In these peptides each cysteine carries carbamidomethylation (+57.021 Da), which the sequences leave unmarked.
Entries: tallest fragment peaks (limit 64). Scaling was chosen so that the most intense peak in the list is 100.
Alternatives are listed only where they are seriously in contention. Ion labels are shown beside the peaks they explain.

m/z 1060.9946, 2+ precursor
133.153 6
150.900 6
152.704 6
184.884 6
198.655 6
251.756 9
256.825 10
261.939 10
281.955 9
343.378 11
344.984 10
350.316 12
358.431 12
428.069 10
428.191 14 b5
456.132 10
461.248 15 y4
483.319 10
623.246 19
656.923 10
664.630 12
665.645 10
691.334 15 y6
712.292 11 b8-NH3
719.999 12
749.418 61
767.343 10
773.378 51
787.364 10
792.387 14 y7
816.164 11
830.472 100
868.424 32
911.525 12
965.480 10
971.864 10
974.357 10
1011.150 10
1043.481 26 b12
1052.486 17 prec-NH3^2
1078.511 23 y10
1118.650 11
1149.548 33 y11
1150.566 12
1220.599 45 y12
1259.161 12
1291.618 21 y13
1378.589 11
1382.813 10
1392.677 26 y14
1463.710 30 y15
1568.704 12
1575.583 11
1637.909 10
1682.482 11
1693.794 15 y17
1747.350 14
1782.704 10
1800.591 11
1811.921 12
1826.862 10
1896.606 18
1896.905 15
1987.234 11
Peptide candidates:
  AGNNATEATAAANTATTEANTR (prob. 0.90)
Molecular formula: C82H137N29O37
Calculated monoisotopic mass: 2119.9730 Da
Error: +0.8 ppm
Share of listed intensity explained: 29%
Cleavages seen: 10 of 21
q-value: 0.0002
Protein: Methyl-accepting transducer domain-containing protein (cbdbA727, A0A916NZ72)
Protein positions: 601-622
Order not fixed by the main ion series: A1-A5, T6-E7, N13-A15, T17-E18, A19-R22

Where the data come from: In terms of species, the sample is from Dehalococcoides mccartyi CBDB1. Conditions of this sample: strain: CBDB1; material: cells; medium: carbonate-buffered synthetic medium with acetate, hydrogen and 1,2,3-trichlorobenzene. Proteins were digested with trypsin.